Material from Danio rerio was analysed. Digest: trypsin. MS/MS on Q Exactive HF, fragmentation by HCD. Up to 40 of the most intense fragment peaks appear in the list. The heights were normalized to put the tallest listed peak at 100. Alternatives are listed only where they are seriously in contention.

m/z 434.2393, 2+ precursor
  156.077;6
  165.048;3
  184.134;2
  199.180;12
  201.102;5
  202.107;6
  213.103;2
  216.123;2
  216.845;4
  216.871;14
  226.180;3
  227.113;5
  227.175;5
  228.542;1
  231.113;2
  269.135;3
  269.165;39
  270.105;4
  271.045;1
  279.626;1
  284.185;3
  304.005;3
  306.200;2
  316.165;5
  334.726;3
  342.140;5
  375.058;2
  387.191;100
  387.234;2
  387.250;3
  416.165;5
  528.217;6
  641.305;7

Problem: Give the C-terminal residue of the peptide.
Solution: Histidine, H.

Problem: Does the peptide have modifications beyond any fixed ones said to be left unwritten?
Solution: Negative.

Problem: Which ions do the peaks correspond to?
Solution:
199.18	a(2)
641.31	y(5)
156.08	y(1)
528.22	y(4)
227.11	y(2)
342.14	y(3)
227.18	b(2)

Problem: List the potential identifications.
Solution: LLIWDAH
How sure: 0.99

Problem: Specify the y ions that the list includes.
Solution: y1, y2, y3, y4 and y5.